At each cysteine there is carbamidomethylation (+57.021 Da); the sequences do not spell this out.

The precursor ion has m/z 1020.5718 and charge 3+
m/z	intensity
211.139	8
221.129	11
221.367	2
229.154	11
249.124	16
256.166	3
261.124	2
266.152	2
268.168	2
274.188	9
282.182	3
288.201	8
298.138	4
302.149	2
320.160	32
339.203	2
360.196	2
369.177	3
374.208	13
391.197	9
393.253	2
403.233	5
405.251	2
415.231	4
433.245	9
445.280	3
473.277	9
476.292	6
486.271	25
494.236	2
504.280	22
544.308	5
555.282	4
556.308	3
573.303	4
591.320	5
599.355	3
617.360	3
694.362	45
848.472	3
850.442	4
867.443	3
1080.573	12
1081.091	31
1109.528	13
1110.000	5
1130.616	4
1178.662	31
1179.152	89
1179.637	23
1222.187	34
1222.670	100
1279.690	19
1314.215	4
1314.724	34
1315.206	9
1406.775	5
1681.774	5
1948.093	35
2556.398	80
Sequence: TFALAISPVPDLSAPNTRPANIPSLIEVR (confidence 90%)
Elemental formula: C138H227N37O41
Monoisotopic mass: 3058.6815 Da
Error: +3.9 ppm
Matched intensity: 40%
Backbone bonds with an ion: 10 of 28
Taxon: Sordaria macrospora
Measured neutral mass: 3058.694 Da
Fragment assignments: {"274.188": "y(2)+", "403.233": "y(3)+", "1948.093": "y(18)+", "1080.573": "y(20)++", "1178.662": "y(22)++", "1222.187": "y(23)++", "2556.398": "y(24)+", "1314.215": "y(25)++", "249.124": "b(2)+", "320.160": "b(3)+", "433.245": "b(4)+", "504.280": "b(5)+", "617.360": "b(6)+", "302.149": "b(3)-H2O+", "415.231": "b(4)-H2O+", "486.271": "b(5)-H2O+", "599.355": "b(6)-H2O+", "221.129": "a(2)+", "405.251": "a(4)+", "256.166": "internal ALA"}

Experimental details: The sample was taken from Sordaria macrospora. Conditions of this sample: strain: R19027 (wild type); genotype: wild type; genome: PRJNA391581; material: mycelium; time: 7 days; medium: BMM liquid medium; method: trypsin digestion, pH 8. The protease used was trypsin.